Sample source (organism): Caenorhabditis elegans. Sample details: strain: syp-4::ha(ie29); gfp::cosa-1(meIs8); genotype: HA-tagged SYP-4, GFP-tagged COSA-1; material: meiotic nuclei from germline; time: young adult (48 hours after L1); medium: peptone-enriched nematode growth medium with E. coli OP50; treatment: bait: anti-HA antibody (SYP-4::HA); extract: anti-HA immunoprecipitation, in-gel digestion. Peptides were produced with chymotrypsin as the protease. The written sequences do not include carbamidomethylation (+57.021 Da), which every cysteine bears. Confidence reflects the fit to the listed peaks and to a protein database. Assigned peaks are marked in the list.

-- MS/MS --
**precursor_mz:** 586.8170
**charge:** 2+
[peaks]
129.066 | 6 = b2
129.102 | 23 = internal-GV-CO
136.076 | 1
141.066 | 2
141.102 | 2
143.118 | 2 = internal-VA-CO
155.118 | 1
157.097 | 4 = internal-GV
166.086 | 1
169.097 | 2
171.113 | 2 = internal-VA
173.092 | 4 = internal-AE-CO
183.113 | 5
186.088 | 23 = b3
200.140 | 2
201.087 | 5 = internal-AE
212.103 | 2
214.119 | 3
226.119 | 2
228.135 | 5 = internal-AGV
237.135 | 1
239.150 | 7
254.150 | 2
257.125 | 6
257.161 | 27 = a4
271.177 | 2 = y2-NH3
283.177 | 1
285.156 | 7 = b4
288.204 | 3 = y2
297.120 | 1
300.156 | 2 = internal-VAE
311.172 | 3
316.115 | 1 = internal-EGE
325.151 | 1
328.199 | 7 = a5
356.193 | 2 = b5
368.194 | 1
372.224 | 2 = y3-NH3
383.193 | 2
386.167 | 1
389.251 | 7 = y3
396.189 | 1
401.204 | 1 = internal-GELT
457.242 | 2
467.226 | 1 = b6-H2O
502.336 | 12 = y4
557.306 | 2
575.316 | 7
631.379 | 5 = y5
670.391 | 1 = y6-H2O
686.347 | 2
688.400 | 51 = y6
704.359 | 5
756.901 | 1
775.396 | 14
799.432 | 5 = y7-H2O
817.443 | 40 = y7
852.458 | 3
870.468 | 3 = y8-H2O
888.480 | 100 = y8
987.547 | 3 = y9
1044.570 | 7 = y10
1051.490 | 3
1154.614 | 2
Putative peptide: GAGVAEGELTRL
Conf.: almost certain, 99%
Could also be: none found
Mods: none
Precursor error: -0.2 ppm
Share of listed intensity explained: 80%
Organism: Caenorhabditis elegans
Neutral mass: 1171.619 Da
Residues whose order the peaks leave open: G1-A2, R11-L12